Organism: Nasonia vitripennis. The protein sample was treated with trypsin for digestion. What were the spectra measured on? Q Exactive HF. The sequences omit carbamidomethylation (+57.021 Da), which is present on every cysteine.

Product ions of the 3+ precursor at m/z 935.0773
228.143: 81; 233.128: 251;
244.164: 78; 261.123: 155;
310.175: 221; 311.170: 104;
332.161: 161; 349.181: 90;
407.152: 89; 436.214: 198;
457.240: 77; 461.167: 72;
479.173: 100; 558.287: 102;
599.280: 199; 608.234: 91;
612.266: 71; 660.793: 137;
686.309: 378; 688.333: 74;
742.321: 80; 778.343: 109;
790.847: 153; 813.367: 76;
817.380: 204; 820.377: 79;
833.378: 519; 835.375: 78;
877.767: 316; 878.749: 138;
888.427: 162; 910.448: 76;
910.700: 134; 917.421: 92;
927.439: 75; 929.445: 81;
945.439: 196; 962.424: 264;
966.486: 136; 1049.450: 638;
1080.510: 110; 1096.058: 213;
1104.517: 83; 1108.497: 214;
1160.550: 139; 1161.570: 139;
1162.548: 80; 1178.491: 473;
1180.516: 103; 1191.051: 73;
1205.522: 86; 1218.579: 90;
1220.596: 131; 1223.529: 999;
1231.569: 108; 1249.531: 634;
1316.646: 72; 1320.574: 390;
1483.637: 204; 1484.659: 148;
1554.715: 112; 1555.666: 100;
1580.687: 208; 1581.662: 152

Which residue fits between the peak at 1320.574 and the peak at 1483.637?
The gap amounts to 163.063; the matching residue is tyrosine (Y) at residue mass 163.063.

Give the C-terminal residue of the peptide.
That is arginine (R).

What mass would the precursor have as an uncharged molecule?
The calculation (m/z − 1.00728) × 3 returns 2802.210 Da.

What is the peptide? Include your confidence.
ARPAEYEAGYDPYAAESEFSYSSSR 99%

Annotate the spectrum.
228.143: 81 b2; 233.128: 251 internal PY-28;
244.164: 78 unknown; 261.123: 155 internal PY;
310.175: 221 unknown; 311.170: 104 unknown;
332.161: 161 y3-17; 349.181: 90 y3;
407.152: 89 internal AGYD; 436.214: 198 y4;
457.240: 77 unknown; 461.167: 72 unknown;
479.173: 100 unknown; 558.287: 102 unknown;
599.280: 199 y5; 608.234: 91 unknown;
612.266: 71 b11(2+); 660.793: 137 b12(2+);
686.309: 378 y6; 688.333: 74 b6;
742.321: 80 b13(2+); 778.343: 109 unknown;
790.847: 153 y14(2+); 813.367: 76 b15(2+);
817.380: 204 b7; 820.377: 79 unknown;
833.378: 519 y7; 835.375: 78 unknown;
877.767: 316 unknown; 878.749: 138 unknown;
888.427: 162 b8; 910.448: 76 unknown;
910.700: 134 unknown; 917.421: 92 unknown;
927.439: 75 b9-18; 929.445: 81 unknown;
945.439: 196 b9; 962.424: 264 y8;
966.486: 136 unknown; 1049.450: 638 y9;
1080.510: 110 a10; 1096.058: 213 unknown;
1104.517: 83 unknown; 1108.497: 214 b10;
1160.550: 139 unknown; 1161.570: 139 unknown;
1162.548: 80 unknown; 1178.491: 473 y10;
1180.516: 103 unknown; 1191.051: 73 unknown;
1205.522: 86 b11-18; 1218.579: 90 unknown;
1220.596: 131 unknown; 1223.529: 999 b11;
1231.569: 108 unknown; 1249.531: 634 y11;
1316.646: 72 unknown; 1320.574: 390 b12;
1483.637: 204 b13; 1484.659: 148 unknown;
1554.715: 112 b14; 1555.666: 100 unknown;
1580.687: 208 y14; 1581.662: 152 unknown

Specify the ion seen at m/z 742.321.
The peak at m/z 742.321 comes from b13(2+), that is, the first 13 residues (ARPAEYEAGYDPY), charge 2+.

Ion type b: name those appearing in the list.
b2, b6, b7, b8, b9, b10, b11, b12, b13, b14 and b15.

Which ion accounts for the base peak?
You are looking at b11 at m/z 1223.529, which corresponds to the first 11 residues (ARPAEYEAGYD), charge 1+.